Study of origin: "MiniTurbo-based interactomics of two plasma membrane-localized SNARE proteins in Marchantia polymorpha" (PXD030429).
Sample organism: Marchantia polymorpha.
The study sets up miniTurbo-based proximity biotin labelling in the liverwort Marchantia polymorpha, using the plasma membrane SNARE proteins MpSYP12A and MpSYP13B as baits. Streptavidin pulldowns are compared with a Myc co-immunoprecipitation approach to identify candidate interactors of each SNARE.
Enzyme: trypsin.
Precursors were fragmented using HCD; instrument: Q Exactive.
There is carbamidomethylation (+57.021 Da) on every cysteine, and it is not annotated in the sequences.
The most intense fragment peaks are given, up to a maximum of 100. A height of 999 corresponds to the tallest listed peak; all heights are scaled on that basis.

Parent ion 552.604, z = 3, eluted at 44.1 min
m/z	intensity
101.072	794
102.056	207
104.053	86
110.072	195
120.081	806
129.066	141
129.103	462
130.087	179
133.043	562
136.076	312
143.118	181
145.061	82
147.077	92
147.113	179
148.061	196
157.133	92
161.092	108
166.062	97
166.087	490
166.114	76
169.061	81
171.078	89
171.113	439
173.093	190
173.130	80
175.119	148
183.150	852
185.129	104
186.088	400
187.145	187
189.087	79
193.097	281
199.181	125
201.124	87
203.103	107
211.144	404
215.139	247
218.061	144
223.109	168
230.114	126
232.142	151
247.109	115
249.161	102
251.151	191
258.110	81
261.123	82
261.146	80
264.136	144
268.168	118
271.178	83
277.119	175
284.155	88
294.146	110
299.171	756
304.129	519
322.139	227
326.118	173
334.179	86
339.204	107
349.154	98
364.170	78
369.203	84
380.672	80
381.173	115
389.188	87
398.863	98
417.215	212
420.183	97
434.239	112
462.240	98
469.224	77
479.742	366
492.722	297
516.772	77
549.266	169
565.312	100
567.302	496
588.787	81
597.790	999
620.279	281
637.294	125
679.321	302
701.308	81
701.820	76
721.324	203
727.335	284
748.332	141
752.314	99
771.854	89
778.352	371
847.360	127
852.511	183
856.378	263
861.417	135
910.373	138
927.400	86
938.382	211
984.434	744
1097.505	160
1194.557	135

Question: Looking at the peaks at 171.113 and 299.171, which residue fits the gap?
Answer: The residue matching the gap of 128.058 is glutamine (Q), residue mass 128.059.

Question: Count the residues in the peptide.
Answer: The peptide is 15 residues long.

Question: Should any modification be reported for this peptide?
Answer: Nope.

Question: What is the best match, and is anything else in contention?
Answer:
* IGQYPIGAECPTHGR, 99%

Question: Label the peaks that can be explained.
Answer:
101.072  imm(Q)
102.056  imm(E)
110.072  imm(H)
133.043  imm(C(cam))
136.076  imm(Y)
143.118  a2+
171.113  b2+
175.119  y1+
232.142  y2+
258.110  int. GAE
268.168  int. PIG
271.178  a3+
284.155  y5++
299.171  b3+
339.204  int. PIGA
349.154  int. GQY
364.170  y6++
369.203  y3+
420.183  y7-NH3++
434.239  a4+
462.240  b4+
492.722  y9++
549.266  y10++
567.302  y5+
588.787  y11-H2O++
597.790  y11++
679.321  y12++
727.335  y6+
771.854  y14++
856.378  y7+
910.373  y8-NH3+
927.400  y8+
984.434  y9+
1097.505  y10+
1194.557  y11+

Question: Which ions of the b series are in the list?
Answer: b2, b3 and b4.

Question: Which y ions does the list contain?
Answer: y1, y2, y3, y5, y6, y7, y8, y9, y10, y11, y12 and y14.

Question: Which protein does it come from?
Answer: Chloride channel protein (Mp_3g25240, A0AAF6B4L8), residues 421 to 435; the same sequence is also encoded elsewhere (other genes: 1).

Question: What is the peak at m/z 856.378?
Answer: What appears at m/z 856.378 is y7+, namely the last 7 residues (ECPTHGR), charge 1+.